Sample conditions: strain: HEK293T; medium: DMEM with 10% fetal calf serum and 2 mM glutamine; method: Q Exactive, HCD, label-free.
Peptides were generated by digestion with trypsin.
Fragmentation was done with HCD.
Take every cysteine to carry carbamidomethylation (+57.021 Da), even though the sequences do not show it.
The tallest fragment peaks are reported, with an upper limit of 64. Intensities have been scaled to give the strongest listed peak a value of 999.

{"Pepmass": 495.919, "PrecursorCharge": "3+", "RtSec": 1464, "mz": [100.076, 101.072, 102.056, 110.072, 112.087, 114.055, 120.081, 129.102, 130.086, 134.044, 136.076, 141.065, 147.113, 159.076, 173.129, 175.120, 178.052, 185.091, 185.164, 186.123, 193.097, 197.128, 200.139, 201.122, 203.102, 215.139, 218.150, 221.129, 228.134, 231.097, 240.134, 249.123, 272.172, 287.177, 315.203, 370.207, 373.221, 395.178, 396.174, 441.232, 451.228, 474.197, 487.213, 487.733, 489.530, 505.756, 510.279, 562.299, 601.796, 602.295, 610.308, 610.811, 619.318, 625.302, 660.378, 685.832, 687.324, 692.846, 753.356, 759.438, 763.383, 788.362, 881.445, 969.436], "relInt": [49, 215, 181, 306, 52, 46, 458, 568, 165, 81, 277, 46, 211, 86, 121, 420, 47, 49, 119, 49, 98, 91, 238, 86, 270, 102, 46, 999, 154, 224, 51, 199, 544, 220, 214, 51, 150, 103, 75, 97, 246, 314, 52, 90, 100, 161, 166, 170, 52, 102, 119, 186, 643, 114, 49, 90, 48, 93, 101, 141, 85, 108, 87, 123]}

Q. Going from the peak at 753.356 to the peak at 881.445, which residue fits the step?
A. The match is lysine (K): gap 128.089, residue mass 128.095.

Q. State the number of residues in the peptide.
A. Length: 12 residues.

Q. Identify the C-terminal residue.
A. R, arginine.

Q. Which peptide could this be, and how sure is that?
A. TFNLEKQN(deam)HTPR
How sure: highly likely
Close rivals: none

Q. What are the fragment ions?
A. 101.07 immonium Q, 102.06 immonium E, 110.07 immonium H, 112.09 immonium R-NH3, 120.08 immonium F, 175.12 y1, 200.14 int(NL-CO), 221.13 a2, 228.13 int(NL), 249.12 b2, 272.17 y2, 373.22 y3, 441.23 y7²⁺, 505.76 y8²⁺, 510.28 y4, 562.30 y9²⁺, 610.31 y10-H2O²⁺, 610.81 y10-NH3²⁺, 619.32 y10²⁺, 625.30 y5, 692.85 y11²⁺, 753.36 y6, 881.45 y7